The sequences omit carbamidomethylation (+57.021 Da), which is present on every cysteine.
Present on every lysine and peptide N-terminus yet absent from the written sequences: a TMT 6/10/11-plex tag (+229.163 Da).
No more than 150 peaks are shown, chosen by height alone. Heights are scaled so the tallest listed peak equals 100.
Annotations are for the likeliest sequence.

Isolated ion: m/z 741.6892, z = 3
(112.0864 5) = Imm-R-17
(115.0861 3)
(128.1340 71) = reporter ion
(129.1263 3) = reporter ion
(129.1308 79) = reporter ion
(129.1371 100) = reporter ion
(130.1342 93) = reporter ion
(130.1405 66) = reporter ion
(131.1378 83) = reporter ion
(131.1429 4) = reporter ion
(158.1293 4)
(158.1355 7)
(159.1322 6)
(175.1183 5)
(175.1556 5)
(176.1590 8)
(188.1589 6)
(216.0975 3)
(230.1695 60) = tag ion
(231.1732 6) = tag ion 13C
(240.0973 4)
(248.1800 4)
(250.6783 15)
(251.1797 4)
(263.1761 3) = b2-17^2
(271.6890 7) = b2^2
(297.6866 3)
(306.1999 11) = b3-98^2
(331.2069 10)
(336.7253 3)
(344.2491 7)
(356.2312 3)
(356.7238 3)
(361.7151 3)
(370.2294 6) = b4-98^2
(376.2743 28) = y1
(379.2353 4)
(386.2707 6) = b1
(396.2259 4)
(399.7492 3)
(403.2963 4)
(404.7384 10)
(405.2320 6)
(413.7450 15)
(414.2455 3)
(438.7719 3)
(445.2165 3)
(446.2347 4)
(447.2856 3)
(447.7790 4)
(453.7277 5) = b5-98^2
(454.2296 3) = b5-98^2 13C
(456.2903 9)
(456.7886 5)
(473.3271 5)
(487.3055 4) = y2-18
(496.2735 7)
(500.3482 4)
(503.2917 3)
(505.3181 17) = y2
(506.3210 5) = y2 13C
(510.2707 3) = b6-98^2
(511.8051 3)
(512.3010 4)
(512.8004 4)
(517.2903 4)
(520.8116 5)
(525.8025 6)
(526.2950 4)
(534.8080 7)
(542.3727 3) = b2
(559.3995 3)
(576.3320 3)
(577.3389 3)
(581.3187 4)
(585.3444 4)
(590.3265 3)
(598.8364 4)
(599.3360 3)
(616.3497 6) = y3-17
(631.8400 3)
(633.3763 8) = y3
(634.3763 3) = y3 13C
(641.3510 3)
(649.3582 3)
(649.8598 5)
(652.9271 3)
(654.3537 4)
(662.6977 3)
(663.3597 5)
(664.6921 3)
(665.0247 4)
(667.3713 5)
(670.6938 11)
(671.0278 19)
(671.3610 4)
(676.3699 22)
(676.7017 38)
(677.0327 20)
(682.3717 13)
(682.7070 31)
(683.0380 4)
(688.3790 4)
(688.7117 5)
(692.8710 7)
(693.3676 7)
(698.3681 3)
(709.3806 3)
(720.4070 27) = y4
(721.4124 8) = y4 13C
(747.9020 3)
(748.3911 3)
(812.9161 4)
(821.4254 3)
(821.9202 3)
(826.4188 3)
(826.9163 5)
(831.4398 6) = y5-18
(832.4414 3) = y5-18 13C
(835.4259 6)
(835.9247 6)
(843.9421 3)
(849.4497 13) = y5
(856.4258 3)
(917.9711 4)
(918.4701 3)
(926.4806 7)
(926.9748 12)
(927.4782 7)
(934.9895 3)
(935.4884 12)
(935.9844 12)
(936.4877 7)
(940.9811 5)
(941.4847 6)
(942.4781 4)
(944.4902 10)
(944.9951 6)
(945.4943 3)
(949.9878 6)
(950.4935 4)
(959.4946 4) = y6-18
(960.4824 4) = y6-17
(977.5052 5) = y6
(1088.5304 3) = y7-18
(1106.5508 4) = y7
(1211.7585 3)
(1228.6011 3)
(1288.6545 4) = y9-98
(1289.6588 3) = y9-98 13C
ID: RRS(+79.97)QS(+79.97)IEQESQEK
Match probability: 0.60
Other contenders: RRS(+79.97)QSIEQES(+79.97)QEK 0.40
The fragments leave the site open.
Measured neutral mass: 2222.046 Da

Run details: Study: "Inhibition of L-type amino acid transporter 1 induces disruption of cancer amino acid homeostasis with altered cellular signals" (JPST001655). Sample source (organism): Homo sapiens. The sample: material: biliary tract cancer cells; strain: KKU-055; time: 30 min; extract: Fe(III)-IMAC phosphopeptide enrichment. Enzymatic digestion was performed using trypsin. Instrument used: Q Exactive.